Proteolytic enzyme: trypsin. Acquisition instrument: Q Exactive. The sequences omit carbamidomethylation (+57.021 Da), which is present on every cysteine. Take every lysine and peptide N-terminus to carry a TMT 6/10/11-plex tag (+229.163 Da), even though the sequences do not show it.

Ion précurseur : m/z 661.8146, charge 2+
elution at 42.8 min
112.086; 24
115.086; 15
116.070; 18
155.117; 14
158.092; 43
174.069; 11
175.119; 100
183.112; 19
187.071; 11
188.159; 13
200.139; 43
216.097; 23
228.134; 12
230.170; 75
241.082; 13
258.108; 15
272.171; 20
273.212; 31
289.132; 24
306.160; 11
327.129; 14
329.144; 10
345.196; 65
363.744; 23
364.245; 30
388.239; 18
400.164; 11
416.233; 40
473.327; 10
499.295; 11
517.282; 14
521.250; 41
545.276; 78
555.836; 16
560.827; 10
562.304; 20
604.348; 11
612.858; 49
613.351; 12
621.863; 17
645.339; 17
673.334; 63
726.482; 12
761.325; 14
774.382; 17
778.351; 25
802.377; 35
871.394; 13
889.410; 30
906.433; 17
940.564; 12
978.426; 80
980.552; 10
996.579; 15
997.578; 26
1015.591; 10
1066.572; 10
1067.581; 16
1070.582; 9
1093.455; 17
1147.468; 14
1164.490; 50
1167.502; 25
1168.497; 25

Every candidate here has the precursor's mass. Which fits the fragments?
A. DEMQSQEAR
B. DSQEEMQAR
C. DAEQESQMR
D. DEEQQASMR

Result: C, DAEQESQMR. Matches among the b and y ions: 3 for A, 3 for B, 11 for C and 4 for D.

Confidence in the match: 99%
Labelled peaks: 112.086 R-NH3 immonium; 158.092 y1-NH3+; 175.119 y1+; 216.097 internal SQ; 230.170 whole tag; 258.108 internal EQ; 289.132 y2-NH3+; 306.160 y2+; 329.144 internal AEQ; 345.196 b1+; 388.239 a2+; 416.233 b2+; 517.282 a3+; 521.250 y4+; 545.276 b3+; 645.339 a4+; 673.334 b4+; 761.325 y6-NH3+; 774.382 a5+; 778.351 y6+; 802.377 b5+; 871.394 b6-H2O+; 889.410 b6+; 978.426 y8+